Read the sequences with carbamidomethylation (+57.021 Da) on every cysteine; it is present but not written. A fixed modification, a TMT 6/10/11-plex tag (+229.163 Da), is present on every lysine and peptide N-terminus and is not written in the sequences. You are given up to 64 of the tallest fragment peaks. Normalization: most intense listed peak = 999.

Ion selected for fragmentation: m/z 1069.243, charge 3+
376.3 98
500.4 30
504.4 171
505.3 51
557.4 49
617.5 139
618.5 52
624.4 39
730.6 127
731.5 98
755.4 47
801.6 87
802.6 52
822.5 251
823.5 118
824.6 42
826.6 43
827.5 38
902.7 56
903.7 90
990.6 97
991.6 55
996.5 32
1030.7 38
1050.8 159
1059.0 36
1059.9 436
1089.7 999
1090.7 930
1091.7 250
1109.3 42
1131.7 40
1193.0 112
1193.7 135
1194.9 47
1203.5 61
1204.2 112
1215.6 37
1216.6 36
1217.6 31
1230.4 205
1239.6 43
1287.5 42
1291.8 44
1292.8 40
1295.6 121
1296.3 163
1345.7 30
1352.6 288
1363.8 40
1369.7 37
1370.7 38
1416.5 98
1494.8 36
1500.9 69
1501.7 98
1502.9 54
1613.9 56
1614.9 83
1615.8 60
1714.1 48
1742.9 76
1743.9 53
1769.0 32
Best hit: AAQGPPAPAVPPNTDVMACTQTALLQK
Match confidence: high
Chemical formula: C134[13C]8H235N35[15N]2O42S2
Theoretical neutral mass: 3204.7041 Da
Backbone bonds with an ion: 15 of 26
Order not fixed by the main ion series: A1-Q3, P5-A7, P8-A9, P11-D15, V16-A18
Interpreted peaks:
376.3 98 y1
500.4 30 b3
504.4 171 y2
505.3 51 y2 iso1
557.4 49 b4
617.5 139 y3
618.5 52 y3 iso1
624.4 39 ?
730.6 127 y4
731.5 98 ?
755.4 47 ?
801.6 87 y5
802.6 52 y5 iso1
822.5 251 b7
823.5 118 b7 iso1
824.6 42 ?
826.6 43 ?
827.5 38 ?
902.7 56 y6
903.7 90 ?
990.6 97 b9
991.6 55 b9 iso1
996.5 32 ?
1030.7 38 y7
1050.8 159 ?
1059.0 36 y17(2+)
1059.9 436 ?
1089.7 999 b10
1090.7 930 ?
1091.7 250 ?
1109.3 42 ?
1131.7 40 y8
1193.0 112 y20(2+)
1193.7 135 ?
1194.9 47 ?
1203.5 61 ?
1204.2 112 ?
1215.6 37 ?
1216.6 36 ?
1217.6 31 ?
1230.4 205 ?
1239.6 43 ?
1287.5 42 ?
1291.8 44 y9
1292.8 40 y9 iso1
1295.6 121 b24(2+)
1296.3 163 ?
1345.7 30 ?
1352.6 288 ?
1363.8 40 ?
1369.7 37 ?
1370.7 38 ?
1416.5 98 ?
1494.8 36 ?
1500.9 69 ?
1501.7 98 ?
1502.9 54 ?
1613.9 56 b15
1614.9 83 ?
1615.8 60 ?
1714.1 48 ?
1742.9 76 ?
1743.9 53 ?
1769.0 32 ?

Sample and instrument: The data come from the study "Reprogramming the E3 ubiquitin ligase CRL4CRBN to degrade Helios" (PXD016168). Sampled organism(s): Homo sapiens. The proteins underwent trypsin digestion. Spectra from Orbitrap Fusion Lumos, fragmentation method CID. Fragment tolerance: 0.5 m/z.